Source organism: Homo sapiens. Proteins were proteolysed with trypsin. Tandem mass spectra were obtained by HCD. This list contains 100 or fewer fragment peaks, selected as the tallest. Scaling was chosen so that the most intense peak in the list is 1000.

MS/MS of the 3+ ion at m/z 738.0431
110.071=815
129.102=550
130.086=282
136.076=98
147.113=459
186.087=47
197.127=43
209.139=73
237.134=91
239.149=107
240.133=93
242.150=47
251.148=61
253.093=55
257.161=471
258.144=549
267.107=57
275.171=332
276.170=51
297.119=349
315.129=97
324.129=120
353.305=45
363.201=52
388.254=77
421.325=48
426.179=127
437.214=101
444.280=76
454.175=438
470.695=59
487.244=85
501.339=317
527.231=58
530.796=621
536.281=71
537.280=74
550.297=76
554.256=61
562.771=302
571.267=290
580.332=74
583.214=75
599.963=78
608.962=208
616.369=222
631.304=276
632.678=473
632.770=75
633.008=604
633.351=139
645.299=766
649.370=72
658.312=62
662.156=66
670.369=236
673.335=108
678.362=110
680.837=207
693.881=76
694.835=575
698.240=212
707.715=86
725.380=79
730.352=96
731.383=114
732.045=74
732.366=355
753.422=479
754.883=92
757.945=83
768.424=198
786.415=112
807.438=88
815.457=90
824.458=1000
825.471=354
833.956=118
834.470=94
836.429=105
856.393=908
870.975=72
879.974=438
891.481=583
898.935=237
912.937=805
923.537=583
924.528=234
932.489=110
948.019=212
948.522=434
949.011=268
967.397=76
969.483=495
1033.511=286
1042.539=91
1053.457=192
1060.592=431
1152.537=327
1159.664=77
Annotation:
- 110.071: Imm-H
- 129.102: y1-H2O
- 130.086: y1-NH3
- 147.113: y1
- 209.139: int. VH-CO
- 237.134: int. VH
- 242.150: int. IQ
- 251.148: int. LH
- 253.093: int. HD
- 257.161: y2-H2O
- 258.144: y2-NH3
- 267.107: int. HE
- 275.171: y2
- 324.129: int. AHD
- 388.254: y3
- 437.214: int. AHDL
- 470.695: b7^2
- 501.339: y4
- 530.796: y9^2
- 580.332: y10^2
- 616.369: y5
- 645.299: b10^2
- 670.369: y17^3
- 694.835: b11^2
- 730.352: b12^2
- 732.045: p-H2O^3
- 732.366: p-NH3^3
- 753.422: y6
- 757.945: y13^2
- 807.438: y7-NH3
- 815.457: y14^2
- 824.458: y7
- 856.393: b14^2
- 870.975: y15-H2O^2
- 879.974: y15^2
- 912.937: b15^2
- 923.537: y8
- 948.522: y16^2
- 969.483: b16^2
- 1033.511: b17^2
- 1053.457: b8
- 1060.592: y9
- 1152.537: b9
- 1159.664: y10
Candidate: (carb)-C(cam)LHEDKNLVHVAHDLIQK
Reliability: strong, 90%
Modified residues: carbamylation on the N-terminus and carbamidomethylation on C1 | Monoisotopic mass: 2211.1219 Da | Error: -6.5 ppm | Explained intensity: 62% | Stretches of unproven order: K6-N7